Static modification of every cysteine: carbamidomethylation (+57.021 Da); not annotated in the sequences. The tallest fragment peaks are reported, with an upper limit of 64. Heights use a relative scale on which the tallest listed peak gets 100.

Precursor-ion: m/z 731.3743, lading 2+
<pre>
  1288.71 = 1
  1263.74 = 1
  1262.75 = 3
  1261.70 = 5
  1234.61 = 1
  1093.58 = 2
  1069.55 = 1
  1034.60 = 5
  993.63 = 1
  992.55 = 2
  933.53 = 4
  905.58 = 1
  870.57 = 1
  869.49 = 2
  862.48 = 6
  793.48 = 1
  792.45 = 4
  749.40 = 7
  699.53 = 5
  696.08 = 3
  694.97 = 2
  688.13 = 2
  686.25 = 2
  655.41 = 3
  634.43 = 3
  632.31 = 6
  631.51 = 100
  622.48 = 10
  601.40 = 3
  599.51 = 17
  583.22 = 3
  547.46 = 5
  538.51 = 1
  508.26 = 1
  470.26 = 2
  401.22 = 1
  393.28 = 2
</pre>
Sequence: TVPATSLHFDVM(+15.99)K
Match confidence: very strong
Calculated mass: 1460.7334 Da | Precursor mass error: +0.5 ppm | Intensity explained: 64% | Bond coverage: 7 of 12 | Order not fixed by the main ion series: T1-V2, P3-A4, S6-L7, V11-K13
Interpreted peaks:
<pre>
  1288.71 = 1 unassigned
  1263.74 = 1 unassigned
  1262.75 = 3 y(11) isotope
  1261.70 = 5 y(11)
  1234.61 = 1 unassigned
  1093.58 = 2 unassigned
  1069.55 = 1 b(10)
  1034.60 = 5 unassigned
  993.63 = 1 y(8) isotope
  992.55 = 2 y(8)
  933.53 = 4 unassigned
  905.58 = 1 unassigned
  870.57 = 1 unassigned
  869.49 = 2 unassigned
  862.48 = 6 unassigned
  793.48 = 1 y(6) isotope
  792.45 = 4 y(6)
  749.40 = 7 unassigned
  699.53 = 5 unassigned
  696.08 = 3 unassigned
  694.97 = 2 unassigned
  688.13 = 2 unassigned
  686.25 = 2 unassigned
  655.41 = 3 y(5)
  634.43 = 3 unassigned
  632.31 = 6 unassigned
  631.51 = 100 y(11) 2+
  622.48 = 10 y(11)-H2O 2+
  601.40 = 3 unassigned
  599.51 = 17 unassigned
  583.22 = 3 unassigned
  547.46 = 5 y(9) 2+
  538.51 = 1 unassigned
  508.26 = 1 y(4)
  470.26 = 2 unassigned
  401.22 = 1 unassigned
  393.28 = 2 y(3)
</pre>

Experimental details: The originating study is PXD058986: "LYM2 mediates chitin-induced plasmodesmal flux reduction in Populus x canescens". Organism: Populus tremula x Populus alba. Sample details: strain: INRA 717-1B4; material: leaf; extract: chitin bead affinity pull-down, SDS-PAGE gel slice in-gel tryptic digest. Digestion was done with trypsin. Spectrometer: LTQ Orbitrap Velos. Fragment masses are of low resolution, good to about 0.5 m/z.